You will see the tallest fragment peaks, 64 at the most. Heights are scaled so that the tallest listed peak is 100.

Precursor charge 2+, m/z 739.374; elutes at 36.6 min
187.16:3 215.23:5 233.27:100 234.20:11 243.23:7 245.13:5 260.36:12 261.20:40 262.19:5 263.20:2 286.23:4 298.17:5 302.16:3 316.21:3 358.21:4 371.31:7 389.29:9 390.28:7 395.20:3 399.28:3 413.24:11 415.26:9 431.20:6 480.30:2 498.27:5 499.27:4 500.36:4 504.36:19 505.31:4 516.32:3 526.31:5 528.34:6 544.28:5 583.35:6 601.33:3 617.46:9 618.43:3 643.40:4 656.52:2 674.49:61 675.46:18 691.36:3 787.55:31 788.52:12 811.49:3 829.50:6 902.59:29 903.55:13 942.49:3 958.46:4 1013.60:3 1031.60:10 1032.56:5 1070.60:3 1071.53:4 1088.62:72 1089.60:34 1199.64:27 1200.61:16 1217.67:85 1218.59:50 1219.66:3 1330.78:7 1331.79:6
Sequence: FLEGEDIGIDELK
Match probability: 0.99
Elemental formula: C66H104N14O24
Cleavages seen: 11 of 12
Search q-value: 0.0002
Fragment annotation: 233.27 is a2; 260.36 is y2; 261.20 is b2; 371.31 is y3-H2O; 389.29 is y3; 390.28 is b3; 504.36 is y4; 505.31 is y4 M+1; 516.32 is y9^2; 617.46 is y5; 618.43 is y5 M+1; 656.52 is y6-H2O; 674.49 is y6; 675.46 is y6 M+1; 691.36 is b6; 787.55 is y7; 788.52 is y7 M+1; 902.59 is y8; 903.55 is y8 M+1; 1013.60 is y9-H2O; 1031.60 is y9; 1032.56 is y9 M+1; 1070.60 is y10-H2O; 1088.62 is y10; 1199.64 is y11-H2O; 1217.67 is y11; 1330.78 is y12

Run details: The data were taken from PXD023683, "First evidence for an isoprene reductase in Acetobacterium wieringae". Pooled cell aggregates bead-beaten, 30 kDa filter washed, FASP with DTT/iodoacetamide and trypsin; nanoLC C18 30 min gradient, Orbitrap Fusion Lumos positive ESI data-dependent acquisition, label-free. Experimental condition: organism: enrichment culture (Acetobacterium wieringae and Comamonas sp.); material: cells; medium: H2/bicarbonate minimal medium; treatment: no isoprene; time: 10 days. Enzyme used for proteolysis: trypsin. These are HCD spectra acquired on Orbitrap Fusion Lumos. MS2 resolution: low (0.5 m/z tolerance).